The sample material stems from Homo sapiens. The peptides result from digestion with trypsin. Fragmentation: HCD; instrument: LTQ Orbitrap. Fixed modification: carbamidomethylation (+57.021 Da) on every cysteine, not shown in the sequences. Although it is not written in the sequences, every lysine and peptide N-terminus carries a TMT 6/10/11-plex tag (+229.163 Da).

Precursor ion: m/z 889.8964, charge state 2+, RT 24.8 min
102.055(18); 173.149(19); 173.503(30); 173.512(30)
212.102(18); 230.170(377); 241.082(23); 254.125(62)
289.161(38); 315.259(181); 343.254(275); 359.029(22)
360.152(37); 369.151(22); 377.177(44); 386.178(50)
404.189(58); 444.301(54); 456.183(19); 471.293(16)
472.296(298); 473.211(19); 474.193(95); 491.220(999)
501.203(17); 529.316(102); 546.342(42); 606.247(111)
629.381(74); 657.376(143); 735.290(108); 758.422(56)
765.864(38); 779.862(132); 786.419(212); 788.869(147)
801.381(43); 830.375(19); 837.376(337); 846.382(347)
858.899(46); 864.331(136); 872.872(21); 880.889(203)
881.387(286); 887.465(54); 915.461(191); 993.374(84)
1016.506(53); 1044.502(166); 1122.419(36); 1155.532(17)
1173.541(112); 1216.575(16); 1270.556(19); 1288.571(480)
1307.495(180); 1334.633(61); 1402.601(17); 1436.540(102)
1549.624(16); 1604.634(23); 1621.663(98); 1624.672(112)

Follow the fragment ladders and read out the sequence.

Precursor at m/z 889.8964 and 2+, hence neutral mass 1777.778 Da.

The y ions, taken from the C-terminus, build up from water plus a proton (19.018):
y(n) 377.177: +358.159 = a gap that this step does not resolve
y(n) 491.220: +114.043 = N
y(n) 606.247: +115.027 = D
y(n) 735.290: +129.043 = E
y(n) 864.331: +129.041 = E
y(n) 993.374: +129.043 = E
y(n) 1122.419: +129.045 = E
y(n) 1307.495: +185.076 = a gap that could be A + N, or G + Q
y(n) 1436.540: +129.045 = E
What remains between the final y ion and the whole peptide (MH+)? 342.25 = L/I with the terminal +229.16

For the b series, read from the N-terminus and start from a proton (1.007):
b1 343.254: +342.247 = L/I with the terminal +229.16
b2 472.296: +129.042 = E
b3 529.316: +57.020 = G
b4 657.376: +128.060 = Q
b5 786.419: +129.043 = E
b6 915.461: +129.042 = E
b7 1044.502: +129.041 = E
b8 1173.541: +129.039 = E
b9 1288.571: +115.030 = D

So far the sequence reads LEGQEEEEDN(358.159 Da), with masses in place of the unread parts. Each L may be isoleucine.

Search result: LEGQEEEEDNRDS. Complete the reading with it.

- RDS: calculated 358.160, observed 358.159
The peptide's calculated mass is 1777.781 Da.

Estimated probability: 0.99
What each peak is: {"imm(E)": 102.055, "cleaved tag": 230.170, "a1": 315.259, "b1": 343.254, "y3-17": 360.152, "y3": 377.177, "int(DNR)": 386.178, "a2": 444.301, "b2": 472.296, "y4-18": 473.211, "y4-17": 474.193, "y4": 491.220, "int(DNRD)": 501.203, "b3": 529.316, "y5": 606.247, "a4": 629.381, "b4": 657.376, "y6": 735.290, "a5": 758.422, "b11^2": 779.862, "b5": 786.419, "b12^2": 837.376, "y7": 864.331, "parent-18^2": 880.889, "parent-17^2": 881.387, "a6": 887.465, "b6": 915.461, "y8": 993.374, "a7": 1016.506, "b7": 1044.502, "y9": 1122.419, "b8-18": 1155.532, "b8": 1173.541, "b9-18": 1270.556, "b9": 1288.571, "y11": 1307.495, "y12": 1436.540}